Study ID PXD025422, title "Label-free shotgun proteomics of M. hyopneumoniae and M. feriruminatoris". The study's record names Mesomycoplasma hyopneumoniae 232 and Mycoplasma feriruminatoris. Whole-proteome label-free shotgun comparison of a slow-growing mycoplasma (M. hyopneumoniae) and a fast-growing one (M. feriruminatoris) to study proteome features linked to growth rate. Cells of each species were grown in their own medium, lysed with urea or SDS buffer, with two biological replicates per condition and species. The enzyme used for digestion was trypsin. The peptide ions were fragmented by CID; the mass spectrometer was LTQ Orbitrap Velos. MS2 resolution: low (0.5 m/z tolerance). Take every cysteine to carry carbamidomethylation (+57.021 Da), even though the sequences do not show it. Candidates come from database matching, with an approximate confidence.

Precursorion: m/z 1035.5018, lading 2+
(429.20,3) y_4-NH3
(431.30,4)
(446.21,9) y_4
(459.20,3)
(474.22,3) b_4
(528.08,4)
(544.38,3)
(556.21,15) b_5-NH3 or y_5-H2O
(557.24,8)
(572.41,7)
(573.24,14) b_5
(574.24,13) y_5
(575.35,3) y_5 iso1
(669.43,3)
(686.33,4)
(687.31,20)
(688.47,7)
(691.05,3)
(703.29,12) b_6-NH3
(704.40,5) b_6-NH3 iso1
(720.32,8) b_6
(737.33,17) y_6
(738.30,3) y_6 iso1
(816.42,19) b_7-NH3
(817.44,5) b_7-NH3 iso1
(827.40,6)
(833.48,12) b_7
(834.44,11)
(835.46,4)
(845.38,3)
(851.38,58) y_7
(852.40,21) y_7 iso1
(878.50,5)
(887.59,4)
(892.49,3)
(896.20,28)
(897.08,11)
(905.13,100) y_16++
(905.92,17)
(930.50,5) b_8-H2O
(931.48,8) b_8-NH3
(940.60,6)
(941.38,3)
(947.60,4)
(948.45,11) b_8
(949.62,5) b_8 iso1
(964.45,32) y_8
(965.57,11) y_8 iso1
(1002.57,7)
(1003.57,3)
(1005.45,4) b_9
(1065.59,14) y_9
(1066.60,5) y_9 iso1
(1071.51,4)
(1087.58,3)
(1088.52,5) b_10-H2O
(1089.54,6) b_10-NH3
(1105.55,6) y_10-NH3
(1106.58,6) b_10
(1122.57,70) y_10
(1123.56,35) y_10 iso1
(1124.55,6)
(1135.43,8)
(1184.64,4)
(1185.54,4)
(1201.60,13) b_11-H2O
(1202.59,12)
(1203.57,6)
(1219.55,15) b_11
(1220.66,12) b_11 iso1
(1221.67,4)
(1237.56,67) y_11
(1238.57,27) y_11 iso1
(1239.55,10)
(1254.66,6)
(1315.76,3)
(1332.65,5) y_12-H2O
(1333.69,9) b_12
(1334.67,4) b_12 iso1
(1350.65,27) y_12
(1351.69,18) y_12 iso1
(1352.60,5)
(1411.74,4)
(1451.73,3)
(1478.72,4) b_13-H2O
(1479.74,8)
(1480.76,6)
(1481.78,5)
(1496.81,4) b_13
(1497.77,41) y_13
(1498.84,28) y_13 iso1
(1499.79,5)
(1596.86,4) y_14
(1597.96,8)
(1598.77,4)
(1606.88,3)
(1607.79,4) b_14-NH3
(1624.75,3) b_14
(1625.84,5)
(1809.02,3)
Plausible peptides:
1. FNPDVFLDGTINYQNQGK [99%]
Formula: C93H136N24O30; Monoisotopic mass: 2068.9854 Da; Error: +1.8 ppm; Matched intensity: 73%; Bonds covered: 12 of 17; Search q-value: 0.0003; Protein: Protein p102 (P102, Q601M0); Position in protein: 671-688